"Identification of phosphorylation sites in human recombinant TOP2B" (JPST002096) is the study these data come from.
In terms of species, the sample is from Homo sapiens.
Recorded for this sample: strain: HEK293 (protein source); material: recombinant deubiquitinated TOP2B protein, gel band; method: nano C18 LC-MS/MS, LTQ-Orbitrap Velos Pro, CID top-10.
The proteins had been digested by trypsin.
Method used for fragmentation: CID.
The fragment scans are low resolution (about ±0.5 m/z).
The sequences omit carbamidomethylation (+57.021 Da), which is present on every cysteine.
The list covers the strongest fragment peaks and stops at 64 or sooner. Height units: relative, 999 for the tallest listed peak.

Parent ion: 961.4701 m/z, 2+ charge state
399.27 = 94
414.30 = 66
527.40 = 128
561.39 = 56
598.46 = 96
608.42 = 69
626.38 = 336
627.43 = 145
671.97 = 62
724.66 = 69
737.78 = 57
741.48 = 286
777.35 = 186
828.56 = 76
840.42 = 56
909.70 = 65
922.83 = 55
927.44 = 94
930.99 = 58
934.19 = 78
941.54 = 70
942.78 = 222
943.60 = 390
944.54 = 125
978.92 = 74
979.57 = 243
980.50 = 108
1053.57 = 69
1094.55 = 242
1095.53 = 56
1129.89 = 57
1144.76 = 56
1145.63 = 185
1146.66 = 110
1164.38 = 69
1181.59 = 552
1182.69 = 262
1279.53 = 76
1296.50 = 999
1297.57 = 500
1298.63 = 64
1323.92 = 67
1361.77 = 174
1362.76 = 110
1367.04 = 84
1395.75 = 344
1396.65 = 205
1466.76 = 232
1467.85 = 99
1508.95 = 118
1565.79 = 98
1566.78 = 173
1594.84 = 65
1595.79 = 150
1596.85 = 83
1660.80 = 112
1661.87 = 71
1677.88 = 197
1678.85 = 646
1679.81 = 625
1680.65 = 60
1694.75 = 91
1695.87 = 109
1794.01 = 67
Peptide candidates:
1. KVVEAVN[Deamidated]SDSDSEFGIPK: firm
PTMs: deamidation on N7; Calculated mass: 1920.9317 Da; Share of listed intensity explained: 81%; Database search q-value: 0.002; From protein: DNA topoisomerase 2-beta (TOP2B, Q02880); Position in protein: 1515-1532
Labelled peaks: {"414.30": "y4", "527.40": "b5", "561.39": "y5", "598.46": "a6", "608.42": "b6-H2O", "626.38": "b6", "627.43": "b6+i", "741.48": "b7", "777.35": "y7", "828.56": "b8", "943.60": "b9", "944.54": "b9+i", "979.57": "y9", "980.50": "y9+i", "1094.55": "y10", "1095.53": "y10+i", "1145.63": "b11", "1146.66": "b11+i", "1181.59": "y11", "1182.69": "y11+i", "1279.53": "y12-NH3", "1296.50": "y12", "1297.57": "y12+i", "1361.77": "b13", "1362.76": "b13+i", "1395.75": "y13", "1396.65": "y13+i", "1466.76": "y14", "1467.85": "y14+i", "1565.79": "b15", "1595.79": "y15", "1596.85": "y15+i", "1660.80": "b16-H2O", "1677.88": "y16-NH3", "1678.85": "b16", "1679.81": "b16+i", "1694.75": "y16", "1695.87": "y16+i", "1794.01": "y17"}